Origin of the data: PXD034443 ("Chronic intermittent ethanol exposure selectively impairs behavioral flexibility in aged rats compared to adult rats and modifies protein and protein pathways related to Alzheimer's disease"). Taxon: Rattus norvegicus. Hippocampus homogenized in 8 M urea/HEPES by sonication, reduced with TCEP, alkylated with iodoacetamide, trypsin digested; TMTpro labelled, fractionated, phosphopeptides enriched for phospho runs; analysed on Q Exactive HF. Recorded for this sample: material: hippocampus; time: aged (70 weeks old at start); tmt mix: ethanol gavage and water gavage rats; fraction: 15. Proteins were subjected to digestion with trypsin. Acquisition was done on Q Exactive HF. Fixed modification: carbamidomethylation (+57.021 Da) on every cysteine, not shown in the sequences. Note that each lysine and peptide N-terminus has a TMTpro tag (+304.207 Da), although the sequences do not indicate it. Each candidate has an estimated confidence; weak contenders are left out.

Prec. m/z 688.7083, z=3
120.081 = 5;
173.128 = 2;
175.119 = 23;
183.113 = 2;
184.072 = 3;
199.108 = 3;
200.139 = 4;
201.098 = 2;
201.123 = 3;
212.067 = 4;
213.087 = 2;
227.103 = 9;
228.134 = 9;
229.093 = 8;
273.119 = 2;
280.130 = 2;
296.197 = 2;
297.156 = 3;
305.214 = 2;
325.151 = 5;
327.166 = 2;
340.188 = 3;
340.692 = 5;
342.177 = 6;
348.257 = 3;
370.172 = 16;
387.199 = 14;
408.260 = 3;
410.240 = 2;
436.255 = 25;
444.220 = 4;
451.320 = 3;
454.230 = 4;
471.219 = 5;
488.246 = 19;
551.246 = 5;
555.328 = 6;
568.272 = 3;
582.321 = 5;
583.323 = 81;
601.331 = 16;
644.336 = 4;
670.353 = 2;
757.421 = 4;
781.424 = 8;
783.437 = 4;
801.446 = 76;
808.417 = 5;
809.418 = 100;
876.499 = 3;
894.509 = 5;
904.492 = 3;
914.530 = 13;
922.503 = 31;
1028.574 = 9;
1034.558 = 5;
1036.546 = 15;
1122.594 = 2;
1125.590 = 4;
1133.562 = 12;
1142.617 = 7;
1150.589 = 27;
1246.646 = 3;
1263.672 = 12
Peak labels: 175.119: y1 +R, 387.199: y3 +PD, 488.246: y4 +T, 601.331: y5 +I, 801.446: y7 +LS, 914.530: y8 +L, 1028.574: y9 +N, 1142.617: y10 +N, 436.255: b1 +M, 583.323: b2 +F, 809.418: b4 +PE, 922.503: b5 +L, 1036.546: b6 +N, 1150.589: b7 +N, 1263.672: b8 +L, 273.119: y2-NH3, 370.172: y3-NH3, 471.219: y4-NH3, 670.353: y6-H2O, 783.437: y7-H2O, 1125.590: y10-NH3, 904.492: b5-H2O, 1133.562: b7-NH3, 1246.646: b8-NH3, 408.260: a1, 555.328: a2, 781.424: a4, 894.509: a5, 1122.594: a7, 173.128: internal-LS-CO, 183.113: internal-LS-H2O, 199.108: internal-TP, 200.139: internal-LN-CO, 201.098: internal-NN-CO, 201.123: internal-LS, 213.087: internal-PD, 227.103: internal-PE, 228.134: internal-LN, 229.093: internal-NN, 340.188: internal-PEL, 342.177: internal-LNN, 454.230: internal-PELN, 568.272: internal-PELNN, 120.081: imm. F, 305.214: whole tag
Possible sequences:
* MFPELNNLLSITPDR, 99%
Error: -0.7 ppm | Matched intensity: 90% | Bond coverage: 11 of 14 | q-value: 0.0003 | From protein: Elongator complex protein 6 (Elp6, B2RYG8) | Protein positions: 1-15 | Measured neutral mass: 2063.103 Da